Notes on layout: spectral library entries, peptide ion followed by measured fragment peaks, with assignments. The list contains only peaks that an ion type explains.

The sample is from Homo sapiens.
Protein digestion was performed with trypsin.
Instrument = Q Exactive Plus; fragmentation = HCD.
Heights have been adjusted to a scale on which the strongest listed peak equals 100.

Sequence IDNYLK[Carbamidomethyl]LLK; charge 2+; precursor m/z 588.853
<pre>
129.102, 78 "y1-18"
130.086, 61 "y1-17"
136.076, 68 "immonium Y"
147.113, 100 "y1"
201.123, 47 "a2"
229.118, 47 "b2"
230.077, 24 "DN internal"
260.197, 27 "y2"
343.160, 29 "b3"
373.280, 17 "y3"
393.138, 24 "DNY internal"
474.796, 15 "y7^2"
532.309, 17 "y8^2"
558.397, 38 "y4"
671.482, 52 "y5"
804.423, 28 "b6"
834.548, 27 "y6"
917.508, 19 "b7"
948.589, 42 "y7"
1063.614, 59 "y8"
</pre>
P(correct): 90%

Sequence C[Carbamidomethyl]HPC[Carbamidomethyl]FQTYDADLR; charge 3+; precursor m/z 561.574
<pre>
101.072, 14 "immonium Q"
110.072, 23 "immonium H"
120.081, 88 "immonium F"
133.043, 11 "a1"
136.076, 100 "immonium Y"
175.119, 39 "y1"
265.119, 12 "TY internal"
288.203, 69 "y2"
298.097, 33 "b2"
474.266, 23 "y4"
555.181, 20 "b4"
589.295, 40 "y5"
752.364, 27 "y6"
853.406, 16 "y7"
</pre>
P(correct): 99%

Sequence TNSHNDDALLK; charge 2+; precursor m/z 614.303
<pre>
110.072, 36 "immonium H"
129.102, 75 "y1-18"
130.086, 68 "y1-17"
147.113, 100 "y1"
216.098, 32 "b2"
225.098, 18 "SH internal"
260.196, 59 "y2"
412.193, 11 "a4"
440.189, 13 "b4"
444.318, 15 "y4"
463.239, 39 "y8^2"
506.757, 43 "y9^2"
563.775, 13 "y10^2"
605.294, 13 "precursor-18^2"
605.791, 19 "precursor-17^2"
784.280, 17 "b7"
788.412, 40 "y7"
837.311, 12 "b8-18"
838.296, 15 "b8-17"
855.320, 59 "b8"
925.468, 17 "y8"
951.386, 17 "b9-17"
968.404, 47 "b9"
1012.498, 18 "y9"
</pre>
P(correct): 99%

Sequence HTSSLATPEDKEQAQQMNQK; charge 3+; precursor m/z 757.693
<pre>
110.072, 100 "immonium H"
129.102, 29 "y1-18"
147.113, 10 "y1"
211.119, 11 "a2"
239.113, 59 "b2"
258.144, 12 "y2-17"
275.171, 7 "y2"
342.128, 11 "PED internal"
389.214, 18 "y3"
470.223, 11 "PEDK internal"
508.252, 7 "b5-18"
520.255, 12 "y4"
526.260, 9 "b5"
579.290, 9 "b6-18"
597.298, 15 "b6"
616.809, 7 "y10^2"
639.804, 7 "b12-18^2"
648.312, 10 "y5"
674.321, 7 "y11^2"
680.335, 28 "b7-18"
698.345, 20 "b7"
751.690, 42 "precursor-18^3"
776.372, 9 "y6"
778.854, 7 "y13-17^2"
787.365, 23 "y13^2"
837.886, 8 "y14^2"
847.407, 19 "y7"
958.436, 9 "y8-17"
975.469, 12 "y8"
1016.983, 24 "y18^2"
1039.460, 8 "b10"
1067.508, 14 "y19^2"
1104.508, 16 "y9"
1573.732, 17 "y13"
</pre>
P(correct): 99%